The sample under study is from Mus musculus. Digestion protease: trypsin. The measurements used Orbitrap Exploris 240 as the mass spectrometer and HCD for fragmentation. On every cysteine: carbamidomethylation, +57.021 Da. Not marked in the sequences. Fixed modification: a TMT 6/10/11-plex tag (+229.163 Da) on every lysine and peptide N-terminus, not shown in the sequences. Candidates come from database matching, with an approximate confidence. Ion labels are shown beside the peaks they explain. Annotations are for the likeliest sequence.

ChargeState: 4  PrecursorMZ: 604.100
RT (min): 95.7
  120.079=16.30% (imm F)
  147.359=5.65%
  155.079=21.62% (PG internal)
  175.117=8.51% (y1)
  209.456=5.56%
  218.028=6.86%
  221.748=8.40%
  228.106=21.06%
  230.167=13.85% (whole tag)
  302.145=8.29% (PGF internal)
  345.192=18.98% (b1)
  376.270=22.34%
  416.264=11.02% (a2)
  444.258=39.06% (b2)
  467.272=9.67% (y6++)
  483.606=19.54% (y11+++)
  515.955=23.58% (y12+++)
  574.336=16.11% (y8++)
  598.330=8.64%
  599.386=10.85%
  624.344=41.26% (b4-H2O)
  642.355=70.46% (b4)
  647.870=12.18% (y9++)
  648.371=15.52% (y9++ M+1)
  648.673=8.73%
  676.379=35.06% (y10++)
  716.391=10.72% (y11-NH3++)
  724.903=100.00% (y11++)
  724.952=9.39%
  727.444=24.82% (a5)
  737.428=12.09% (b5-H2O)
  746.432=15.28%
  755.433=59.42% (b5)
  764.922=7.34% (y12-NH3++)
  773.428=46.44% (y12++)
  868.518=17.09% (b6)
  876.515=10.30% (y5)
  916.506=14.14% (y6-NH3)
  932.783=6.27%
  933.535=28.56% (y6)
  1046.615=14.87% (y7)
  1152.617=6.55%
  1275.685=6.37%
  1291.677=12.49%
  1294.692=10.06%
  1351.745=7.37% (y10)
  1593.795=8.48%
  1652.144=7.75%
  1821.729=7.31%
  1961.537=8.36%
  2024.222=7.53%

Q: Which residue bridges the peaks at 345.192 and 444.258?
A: The spacing of 99.066 matches valine (V), whose residue mass is 99.068.

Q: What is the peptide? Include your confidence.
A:
1) DVPTILPPGFTIGAICKR	99%